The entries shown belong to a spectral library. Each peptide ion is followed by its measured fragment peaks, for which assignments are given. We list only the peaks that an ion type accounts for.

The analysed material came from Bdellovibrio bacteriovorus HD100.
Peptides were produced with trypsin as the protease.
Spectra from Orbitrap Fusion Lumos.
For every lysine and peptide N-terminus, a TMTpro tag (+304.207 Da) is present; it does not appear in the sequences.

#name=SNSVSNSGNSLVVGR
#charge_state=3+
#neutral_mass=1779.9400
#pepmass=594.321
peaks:
202.082 (333) <int. NS>
232.140 (284) <y(2)>
331.209 (588) <y(3)>
392.245 (278) <b(1)>
430.277 (801) <y(4)>
506.289 (866) <b(2)>
543.360 (278) <y(5)>
565.328 (237) <a(3)>
575.308 (1000) <b(3)-18>
630.394 (503) <y(6)>
692.390 (726) <b(4)>
744.438 (384) <y(7)>
801.456 (606) <y(8)>
888.490 (587) <y(9)>
1002.535 (368) <y(10)>
1072.531 (433) <y(11)-17>
1089.562 (705) <y(11)>
Confidence in the match: firm, 99%

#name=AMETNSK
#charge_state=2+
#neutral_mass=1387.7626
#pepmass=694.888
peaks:
305.214 (423) <intact tag>
348.257 (250) <a(1)>
376.251 (1000) <b(1)>
451.321 (493) <y(1)>
507.292 (587) <b(2)>
538.352 (427) <y(2)>
608.340 (195) <a(3)>
636.335 (482) <b(3)>
652.398 (582) <y(3)>
686.377 (281) <precursor-17^2+>
737.383 (294) <b(4)>
753.440 (768) <y(4)>
851.425 (638) <b(5)>
882.484 (443) <y(5)>
938.462 (149) <b(6)>
1013.530 (539) <y(6)>
Confidence in the match: firm, 99%

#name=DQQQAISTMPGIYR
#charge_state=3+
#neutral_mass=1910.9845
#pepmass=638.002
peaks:
257.124 (47) <int. QQ>
268.165 (80) <int. PGI>
303.174 (98) <y(5)^2+>
305.214 (117) <intact tag>
338.182 (84) <y(2)>
420.241 (562) <b(1)>
508.287 (92) <y(4)>
520.305 (58) <a(2)>
548.299 (707) <b(2)>
588.311 (187) <y(5)-17>
605.339 (911) <y(5)>
648.361 (86) <a(3)>
676.357 (606) <b(3)>
736.380 (236) <y(6)>
776.420 (68) <a(4)>
787.393 (37) <b(4)-17>
804.415 (312) <b(4)>
837.427 (321) <y(7)>
858.421 (65) <b(5)-17>
875.453 (508) <b(5)>
906.450 (41) <y(8)-18>
924.457 (1000) <y(8)>
988.541 (49) <b(6)>
1037.541 (455) <y(9)>
1108.579 (261) <y(10)>
1236.643 (40) <y(11)>
Confidence in the match: firm, 99%

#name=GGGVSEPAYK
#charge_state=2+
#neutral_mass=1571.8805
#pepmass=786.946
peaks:
451.318 (389) <y(1)>
575.348 (199) <b(4)>
614.380 (275) <y(2)>
662.378 (204) <b(5)>
782.472 (1000) <y(4)>
791.419 (935) <b(6)>
959.505 (179) <b(8)>
998.545 (258) <y(6)>
1122.574 (149) <b(9)>
Confidence in the match: firm, 99%